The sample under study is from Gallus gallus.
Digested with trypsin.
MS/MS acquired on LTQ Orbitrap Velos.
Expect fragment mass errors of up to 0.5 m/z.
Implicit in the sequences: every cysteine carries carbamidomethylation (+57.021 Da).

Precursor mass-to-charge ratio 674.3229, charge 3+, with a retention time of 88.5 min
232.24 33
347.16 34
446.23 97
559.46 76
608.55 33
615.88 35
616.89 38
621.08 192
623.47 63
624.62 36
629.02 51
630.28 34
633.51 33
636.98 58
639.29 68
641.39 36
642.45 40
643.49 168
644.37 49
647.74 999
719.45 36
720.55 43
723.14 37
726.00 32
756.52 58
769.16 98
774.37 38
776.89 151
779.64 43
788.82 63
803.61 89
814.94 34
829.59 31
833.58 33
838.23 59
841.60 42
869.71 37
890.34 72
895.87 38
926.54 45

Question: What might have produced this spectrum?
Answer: SSPHYAIIDFNGCLVDGR
Probability: 0.99

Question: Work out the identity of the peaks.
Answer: y2 (232.24), y3 (347.16), y4 (446.23), y5 (559.46), b11++ (623.47), y11++ (633.51), b6 (643.49), b6 13C (644.37), y6 (719.45), b7 (756.52), b15++ (838.23), b8 (869.71)

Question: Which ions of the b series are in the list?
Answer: b6, b7, b8, b11 and b15.

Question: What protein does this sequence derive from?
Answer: Zona pellucida sperm-binding protein 3 (ZP3, P79762), residues 239 to 256.

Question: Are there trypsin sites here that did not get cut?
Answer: No site was missed.